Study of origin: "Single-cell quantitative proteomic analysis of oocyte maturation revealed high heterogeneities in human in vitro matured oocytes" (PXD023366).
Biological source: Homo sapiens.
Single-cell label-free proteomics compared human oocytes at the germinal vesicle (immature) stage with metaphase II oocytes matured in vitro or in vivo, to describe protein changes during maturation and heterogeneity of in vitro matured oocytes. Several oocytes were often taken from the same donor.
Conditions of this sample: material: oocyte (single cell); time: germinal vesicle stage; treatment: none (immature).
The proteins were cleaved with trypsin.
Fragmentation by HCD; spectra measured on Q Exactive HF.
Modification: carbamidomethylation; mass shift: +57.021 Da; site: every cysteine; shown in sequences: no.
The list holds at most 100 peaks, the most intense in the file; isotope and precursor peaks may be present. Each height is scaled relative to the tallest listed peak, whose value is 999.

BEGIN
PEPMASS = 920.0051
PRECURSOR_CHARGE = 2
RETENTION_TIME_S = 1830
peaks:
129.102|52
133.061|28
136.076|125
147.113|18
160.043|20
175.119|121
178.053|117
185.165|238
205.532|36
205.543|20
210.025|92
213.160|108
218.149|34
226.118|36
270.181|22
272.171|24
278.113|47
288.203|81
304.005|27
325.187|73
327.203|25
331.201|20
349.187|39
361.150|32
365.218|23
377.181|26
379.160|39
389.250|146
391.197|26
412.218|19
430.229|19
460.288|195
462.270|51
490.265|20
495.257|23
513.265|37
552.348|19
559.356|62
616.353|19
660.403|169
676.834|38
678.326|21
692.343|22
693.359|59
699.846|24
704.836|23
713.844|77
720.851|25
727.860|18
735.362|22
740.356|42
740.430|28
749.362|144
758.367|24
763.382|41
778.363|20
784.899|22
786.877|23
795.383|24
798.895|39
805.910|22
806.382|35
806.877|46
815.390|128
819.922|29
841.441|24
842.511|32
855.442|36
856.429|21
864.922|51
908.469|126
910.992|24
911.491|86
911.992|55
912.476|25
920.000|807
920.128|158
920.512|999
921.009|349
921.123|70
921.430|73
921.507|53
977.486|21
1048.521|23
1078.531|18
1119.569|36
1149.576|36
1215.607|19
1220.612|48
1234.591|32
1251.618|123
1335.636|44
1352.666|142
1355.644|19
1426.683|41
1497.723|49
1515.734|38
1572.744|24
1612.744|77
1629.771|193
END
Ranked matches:
1. (pyro)-QPGAASLHAASAAVPVRPR | strong, 90%
Elemental formula: C80H131N27O23
Calculated monoisotopic mass: 1837.9911 Da
Matched intensity: 16%
Bonds covered: 4 of 18
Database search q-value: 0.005
Source protein: Cyclin-I2 (CCNI2, Q6ZMN8)
Taxon: Homo sapiens
Precursor neutral mass: 1837.996 Da
Order taken from the database: Q1-L7, H8-V14, P15-R17
Assignments: 920.000 is parent++; 175.119 is y1+; 911.491 is parent-NH3++; 911.992 is parent-NH3++ isotope; 910.992 is parent-H2O++; 272.171 is y2+; 1215.607 is b14+; 616.353 is y12++